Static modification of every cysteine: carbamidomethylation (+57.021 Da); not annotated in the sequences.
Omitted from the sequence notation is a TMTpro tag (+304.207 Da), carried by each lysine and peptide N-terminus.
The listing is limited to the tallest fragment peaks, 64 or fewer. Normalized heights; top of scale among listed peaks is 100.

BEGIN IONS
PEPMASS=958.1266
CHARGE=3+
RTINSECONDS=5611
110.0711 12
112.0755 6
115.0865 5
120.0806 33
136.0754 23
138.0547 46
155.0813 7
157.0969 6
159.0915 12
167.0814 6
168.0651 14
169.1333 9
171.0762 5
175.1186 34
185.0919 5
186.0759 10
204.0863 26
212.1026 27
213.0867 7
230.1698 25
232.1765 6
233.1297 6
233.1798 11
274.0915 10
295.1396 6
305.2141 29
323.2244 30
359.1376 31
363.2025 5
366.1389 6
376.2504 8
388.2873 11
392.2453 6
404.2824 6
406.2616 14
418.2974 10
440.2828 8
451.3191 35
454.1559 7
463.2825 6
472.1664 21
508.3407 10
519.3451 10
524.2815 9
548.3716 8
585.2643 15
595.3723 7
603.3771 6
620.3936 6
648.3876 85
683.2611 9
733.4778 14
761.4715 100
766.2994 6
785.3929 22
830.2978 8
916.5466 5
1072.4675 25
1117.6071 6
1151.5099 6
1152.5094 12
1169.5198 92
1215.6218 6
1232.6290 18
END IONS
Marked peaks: 175.12: y1 +R, 524.28: y4 +SYV, 785.39: y6 +FN, 1072.47: y9 +DGD, 1169.52: y10 +P, 585.26: y10^2, 406.26: b1 +T, 519.35: b2 +L, 648.39: b3 +E, 761.47: b4 +I, 1117.61: b8, 1232.63: b9 +D, 1151.51: y10-H2O, 620.39: a3, 733.48: a4, 155.08: int(PG), 185.09: int(DP-CO), 212.10: int(PN), 213.09: int(DP), 359.14: int(PNM[Oxidation]), 472.17: int(PGN[Deamidated]SD), 120.08: imm(F), 136.08: imm(Y), 305.21: intact tag
Best match: TLEIPGN[Deamidated]SDPNM[Oxidation]IPDGDFNSYVR (65%); or TLEIPGN[Deamidated]SDP[Oxidation]NMIPDGDFNSYVR (25%)
Precursor neutral mass: 2871.358 Da

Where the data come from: The sample was obtained from Homo sapiens. Digest: trypsin. Fragmentation by HCD; spectra measured on Orbitrap Exploris 480.